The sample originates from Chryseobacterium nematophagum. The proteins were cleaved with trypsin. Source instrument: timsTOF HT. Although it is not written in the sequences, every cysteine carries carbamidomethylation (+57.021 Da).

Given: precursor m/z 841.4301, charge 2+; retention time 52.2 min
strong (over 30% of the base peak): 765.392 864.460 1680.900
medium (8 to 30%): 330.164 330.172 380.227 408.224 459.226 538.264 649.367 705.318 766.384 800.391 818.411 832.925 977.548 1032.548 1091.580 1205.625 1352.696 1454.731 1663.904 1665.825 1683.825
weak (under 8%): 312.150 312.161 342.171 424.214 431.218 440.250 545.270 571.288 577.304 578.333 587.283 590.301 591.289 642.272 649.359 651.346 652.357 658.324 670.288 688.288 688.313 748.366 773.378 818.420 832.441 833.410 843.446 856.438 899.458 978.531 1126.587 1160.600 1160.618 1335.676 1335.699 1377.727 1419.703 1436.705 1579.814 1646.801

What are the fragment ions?
424.214 → y3
538.264 → y4
651.346 → y5
765.392 → y6
864.460 → y7
977.548 → y8
1091.580 → y9
1205.625 → y10
1352.696 → y11
330.164 → b3
705.318 → b6
818.411 → b7
748.366 → y6-NH3
1335.676 → y11-NH3
1436.705 → y12-NH3
312.161 → b3-H2O
459.226 → b4-H2O
688.288 → b6-NH3
800.391 → b7-H2O
899.458 → b8-H2O
1126.587 → b10-H2O
832.441 → precursor-H2O^2
832.925 → precursor-NH3^2

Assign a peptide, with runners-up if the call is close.
1. DLTFNNIVNLNYNK (99%)

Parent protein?
SusC/RagA family TonB-linked outer membrane protein (D1632_03595, A0A3M7LG26), residues 447 to 460 (shared; other genes: 1).

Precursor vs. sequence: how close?
theoretical_mz=841.4308; error=-0.9 ppm.

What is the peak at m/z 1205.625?
Identity of m/z 1205.625: y10 - the last 10 residues (NNIVNLNYNK), charge 1+.